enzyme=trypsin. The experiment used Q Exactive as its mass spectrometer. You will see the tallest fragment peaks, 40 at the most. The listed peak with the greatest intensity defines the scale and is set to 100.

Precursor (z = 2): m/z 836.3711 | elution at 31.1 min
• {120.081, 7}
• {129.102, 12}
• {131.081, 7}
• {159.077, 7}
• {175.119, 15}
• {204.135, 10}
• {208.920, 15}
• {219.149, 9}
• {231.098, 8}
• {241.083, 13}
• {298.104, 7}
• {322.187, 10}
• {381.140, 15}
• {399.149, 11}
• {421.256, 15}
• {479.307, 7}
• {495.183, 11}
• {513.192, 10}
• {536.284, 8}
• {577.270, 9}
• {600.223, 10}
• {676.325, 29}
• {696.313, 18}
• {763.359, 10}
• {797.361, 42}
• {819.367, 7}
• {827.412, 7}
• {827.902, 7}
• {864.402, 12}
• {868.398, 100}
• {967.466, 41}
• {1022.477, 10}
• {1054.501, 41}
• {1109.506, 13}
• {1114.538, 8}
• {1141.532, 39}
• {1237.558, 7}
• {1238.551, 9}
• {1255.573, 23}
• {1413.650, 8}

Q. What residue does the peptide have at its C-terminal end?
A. R, arginine.

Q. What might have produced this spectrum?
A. EEGTNSSVATC(cam)DVFR (prob. 99%)

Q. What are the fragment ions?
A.
- immonium F, 120.081
- int. GT-CO, 131.081
- int. GT, 159.077
- y1, 175.119
- a2, 231.098
- b2-H2O, 241.083
- b3-H2O, 298.104
- y2, 322.187
- b4-H2O, 399.149
- y3, 421.256
- b5-H2O, 513.192
- y4, 536.284
- b6-H2O, 600.223
- y5, 696.313
- y6, 797.361
- y7, 868.398
- y8, 967.466
- y9, 1054.501
- y10, 1141.532
- y11-H2O, 1237.558
- y11-NH3, 1238.551
- y11, 1255.573
- y13, 1413.650